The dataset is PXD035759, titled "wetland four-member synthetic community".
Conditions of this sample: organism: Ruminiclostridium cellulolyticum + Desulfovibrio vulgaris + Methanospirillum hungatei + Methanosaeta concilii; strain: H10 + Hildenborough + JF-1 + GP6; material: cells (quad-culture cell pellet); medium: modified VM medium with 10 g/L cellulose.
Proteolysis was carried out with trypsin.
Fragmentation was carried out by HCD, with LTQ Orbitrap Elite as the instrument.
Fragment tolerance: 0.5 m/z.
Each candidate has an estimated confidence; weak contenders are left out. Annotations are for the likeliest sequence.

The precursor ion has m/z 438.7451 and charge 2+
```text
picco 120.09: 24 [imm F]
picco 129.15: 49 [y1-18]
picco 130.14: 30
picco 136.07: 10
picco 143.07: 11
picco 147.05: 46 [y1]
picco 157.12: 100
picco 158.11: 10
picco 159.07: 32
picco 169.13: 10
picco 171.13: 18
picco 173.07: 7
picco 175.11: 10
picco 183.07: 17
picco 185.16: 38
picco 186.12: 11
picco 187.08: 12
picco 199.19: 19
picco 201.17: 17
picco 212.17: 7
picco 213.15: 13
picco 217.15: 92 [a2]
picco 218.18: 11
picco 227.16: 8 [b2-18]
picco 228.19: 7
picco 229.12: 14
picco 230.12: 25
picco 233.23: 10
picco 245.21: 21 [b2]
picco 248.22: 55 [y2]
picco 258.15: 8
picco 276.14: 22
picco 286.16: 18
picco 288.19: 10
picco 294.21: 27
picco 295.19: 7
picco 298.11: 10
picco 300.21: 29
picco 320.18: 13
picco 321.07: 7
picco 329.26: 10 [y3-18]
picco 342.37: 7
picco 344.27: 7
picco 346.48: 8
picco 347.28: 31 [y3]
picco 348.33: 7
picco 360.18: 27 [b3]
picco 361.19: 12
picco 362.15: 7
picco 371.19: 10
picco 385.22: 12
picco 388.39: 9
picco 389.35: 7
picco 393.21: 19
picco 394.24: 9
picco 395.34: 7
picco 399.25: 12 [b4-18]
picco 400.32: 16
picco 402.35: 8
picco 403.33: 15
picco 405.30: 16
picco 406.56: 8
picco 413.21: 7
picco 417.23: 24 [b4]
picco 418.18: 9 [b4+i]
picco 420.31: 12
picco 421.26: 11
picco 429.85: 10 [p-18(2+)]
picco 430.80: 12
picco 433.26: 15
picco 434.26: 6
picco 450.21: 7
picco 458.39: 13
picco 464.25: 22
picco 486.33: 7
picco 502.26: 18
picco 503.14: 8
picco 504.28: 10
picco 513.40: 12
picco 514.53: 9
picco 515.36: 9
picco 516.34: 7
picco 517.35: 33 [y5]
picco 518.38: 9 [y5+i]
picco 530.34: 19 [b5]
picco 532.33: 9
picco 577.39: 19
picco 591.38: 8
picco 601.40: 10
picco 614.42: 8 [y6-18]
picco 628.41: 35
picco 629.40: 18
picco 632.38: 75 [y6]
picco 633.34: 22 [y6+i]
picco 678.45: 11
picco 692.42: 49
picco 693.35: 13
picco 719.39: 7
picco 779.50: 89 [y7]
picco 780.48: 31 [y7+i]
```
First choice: PFDGIVTK (near certain)
Modifications: none
Formula: C41H65N9O12
Mass error: +0.4 ppm
Explained intensity: 38%
Precursor neutral mass: 875.476 Da